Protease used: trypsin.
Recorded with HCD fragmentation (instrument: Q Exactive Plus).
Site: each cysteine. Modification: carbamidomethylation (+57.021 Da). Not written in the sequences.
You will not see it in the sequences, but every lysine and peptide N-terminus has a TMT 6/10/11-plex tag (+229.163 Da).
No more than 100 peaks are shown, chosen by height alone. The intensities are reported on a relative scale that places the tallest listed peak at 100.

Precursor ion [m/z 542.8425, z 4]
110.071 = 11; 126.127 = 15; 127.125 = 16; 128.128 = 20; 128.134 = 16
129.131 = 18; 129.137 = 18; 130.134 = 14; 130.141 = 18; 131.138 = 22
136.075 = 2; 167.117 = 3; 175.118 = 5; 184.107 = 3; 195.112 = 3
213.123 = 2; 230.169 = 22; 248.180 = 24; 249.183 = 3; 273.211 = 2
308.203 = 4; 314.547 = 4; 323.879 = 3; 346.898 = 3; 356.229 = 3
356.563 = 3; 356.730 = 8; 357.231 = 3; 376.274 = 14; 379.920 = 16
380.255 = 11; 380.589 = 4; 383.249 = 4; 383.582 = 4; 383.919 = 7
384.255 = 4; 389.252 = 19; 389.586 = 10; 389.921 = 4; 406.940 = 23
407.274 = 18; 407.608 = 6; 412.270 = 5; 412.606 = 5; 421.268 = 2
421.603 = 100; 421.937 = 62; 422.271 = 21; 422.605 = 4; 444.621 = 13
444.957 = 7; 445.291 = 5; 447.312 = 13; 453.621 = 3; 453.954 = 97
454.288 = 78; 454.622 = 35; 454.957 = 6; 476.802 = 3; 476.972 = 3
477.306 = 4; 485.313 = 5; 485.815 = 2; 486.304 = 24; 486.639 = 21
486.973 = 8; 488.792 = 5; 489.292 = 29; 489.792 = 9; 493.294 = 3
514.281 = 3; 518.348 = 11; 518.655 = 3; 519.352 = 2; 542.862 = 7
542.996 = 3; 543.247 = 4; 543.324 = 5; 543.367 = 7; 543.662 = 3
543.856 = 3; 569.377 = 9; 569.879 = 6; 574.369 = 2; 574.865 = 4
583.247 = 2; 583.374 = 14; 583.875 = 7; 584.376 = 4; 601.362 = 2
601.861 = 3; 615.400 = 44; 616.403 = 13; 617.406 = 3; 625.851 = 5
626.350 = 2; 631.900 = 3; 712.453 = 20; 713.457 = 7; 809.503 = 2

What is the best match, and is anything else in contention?
RPEKPVPPPPPAAK
Confidence: 99%
Lower-ranked matches: nothing close

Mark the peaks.
376.274 -> y(1) | 447.312 -> y(2) | 518.348 -> y(3) | 615.400 -> y(4) | 308.203 -> y(4)++ | 712.453 -> y(5) | 356.730 -> y(5)++ | 809.503 -> y(6) | 485.313 -> b(4)++ | 323.879 -> b(4)+++ | 356.229 -> b(5)+++ | 583.374 -> b(6)++ | 389.252 -> b(6)+++ | 631.900 -> b(7)++ | 421.603 -> b(7)+++ | 453.954 -> b(8)+++ | 486.304 -> b(9)+++ | 518.655 -> b(10)+++ | 476.802 -> b(4)-NH3++ | 574.369 -> b(6)-H2O++ | 574.865 -> b(6)-NH3++ | 167.117 -> int PP-CO | 195.112 -> int PP | 230.169 -> cleaved tag | 126.127 -> tag reporter | 127.125 -> tag reporter | 128.128 -> tag reporter | 128.134 -> tag reporter | 129.131 -> tag reporter | 129.137 -> tag reporter | 130.134 -> tag reporter | 130.141 -> tag reporter | 131.138 -> tag reporter | 356.563 -> b(5)+++ M+1 | 357.231 -> y(5)++ M+1 | 389.586 -> b(6)+++ M+1 | 389.921 -> b(6)+++ M+2 | 421.937 -> b(7)+++ M+1 | 422.271 -> b(7)+++ M+2 | 422.605 -> b(7)+++ M+3 | 454.288 -> b(8)+++ M+1 | 454.622 -> b(8)+++ M+2 | 454.957 -> b(8)+++ M+3 | 485.815 -> b(4)++ M+1 | 486.639 -> b(9)+++ M+1 | 486.973 -> b(9)+++ M+2 | 519.352 -> y(3) M+1 | 583.875 -> b(6)++ M+1 | 584.376 -> b(6)++ M+2 | 616.403 -> y(4) M+1 | 617.406 -> y(4) M+2 | 713.457 -> y(5) M+1

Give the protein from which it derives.
CD2-associated protein (Cd2ap, Q9JLQ0), residues 412 to 425.

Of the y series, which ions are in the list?
y1, y2, y3, y4, y5 and y6.

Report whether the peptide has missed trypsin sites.
None present.

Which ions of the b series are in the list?
b4, b5, b6, b7, b8, b9 and b10.